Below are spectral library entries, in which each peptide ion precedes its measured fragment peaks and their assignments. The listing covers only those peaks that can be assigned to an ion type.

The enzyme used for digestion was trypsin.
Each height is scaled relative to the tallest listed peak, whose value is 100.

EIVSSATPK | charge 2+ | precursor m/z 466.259
129.102=5 <y1-18>
215.139=100 <a2>
225.124=13 <b2-18>
226.155=13 <y2-18>
243.135=25 <b2>
244.166=91 <y2>
252.135=5 <int. ATP-18>
270.145=18 <int. ATP>
324.193=11 <b3-18>
345.214=14 <y3>
347.157=6 <int. SSAT>
398.240=10 <y4-18>
416.251=8 <y4>
485.274=6 <y5-18>
503.283=39 <y5>
572.308=27 <y6-18>
671.370=16 <y7-18>
689.383=98 <y7>
Confidence: 99%